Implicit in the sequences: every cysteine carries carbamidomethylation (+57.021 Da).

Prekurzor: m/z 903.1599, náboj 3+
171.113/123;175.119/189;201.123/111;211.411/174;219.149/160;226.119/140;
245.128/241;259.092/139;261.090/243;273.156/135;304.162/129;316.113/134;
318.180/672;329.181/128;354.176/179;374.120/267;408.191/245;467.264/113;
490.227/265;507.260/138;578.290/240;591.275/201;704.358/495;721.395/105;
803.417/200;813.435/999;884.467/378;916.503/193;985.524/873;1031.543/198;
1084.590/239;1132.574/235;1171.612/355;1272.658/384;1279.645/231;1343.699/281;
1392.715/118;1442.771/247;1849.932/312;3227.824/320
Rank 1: GIFVQSLIPFYVATSVTAPGSFLHR
ID confidence: 99%
Share of listed intensity explained: 59%
Cleavages seen: 13 of 24
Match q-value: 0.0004
Precursor neutral mass: 2706.458 Da
Ions assigned: [(171.113, "b2+"), (175.119, "y1+"), (201.123, "int(SL)"), (226.119, "int(APG)"), (245.128, "int(PF)"), (318.180, "b3+"), (329.181, "int(QSL)"), (408.191, "int(PFY)"), (507.260, "int(PFYV)"), (803.417, "y15++"), (813.435, "y7+"), (884.467, "y8+"), (985.524, "y9+"), (1084.590, "y10+"), (1171.612, "y11+"), (1272.658, "y12+"), (1343.699, "y13+"), (1442.771, "y14+"), (1849.932, "y17+")]

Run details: The sample analysed here came from Cricetulus griseus. Peptides were produced with trypsin as the protease. MS instrument: Q Exactive HF. Fragments with a clear isotope pattern were recalculated as singly charged ions.